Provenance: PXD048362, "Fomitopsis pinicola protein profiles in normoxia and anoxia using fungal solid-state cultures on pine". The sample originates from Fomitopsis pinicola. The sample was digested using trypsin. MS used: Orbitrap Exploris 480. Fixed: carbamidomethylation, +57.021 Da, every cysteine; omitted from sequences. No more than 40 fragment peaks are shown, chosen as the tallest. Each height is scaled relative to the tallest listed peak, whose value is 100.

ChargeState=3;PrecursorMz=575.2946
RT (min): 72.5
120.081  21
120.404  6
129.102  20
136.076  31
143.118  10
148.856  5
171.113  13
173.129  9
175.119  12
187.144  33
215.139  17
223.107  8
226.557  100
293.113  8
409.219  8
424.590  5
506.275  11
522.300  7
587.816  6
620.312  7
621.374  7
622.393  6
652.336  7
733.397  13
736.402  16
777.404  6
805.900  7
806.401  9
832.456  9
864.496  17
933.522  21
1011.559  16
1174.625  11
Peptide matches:
- LGSYEYFKDVLYAR (0.99)
Elemental formula: C82H118N18O23; Mass error: +0.1 ppm; Explained intensity: 45%; Protein: Mitochondrial carrier (FOMPIDRAFT_1034659, S8EM84); Location: 92-105
Labelled peaks: 136.08 [imm(Y)] | 120.08 [imm(F)] | 864.50 [y7+] | 736.40 [y6+] | 1011.56 [y8+] | 171.11 [b2+] | 175.12 [y1+] | 1174.63 [y9+] | 506.28 [y8++] | 143.12 [a2+] | 806.40 [y13++ iso1] | 409.22 [y3+] | 293.11 [internal YE] | 522.30 [y4+] | 652.34 [y10++] | 805.90 [y13++] | 621.37 [y5+] | 587.82 [y9++]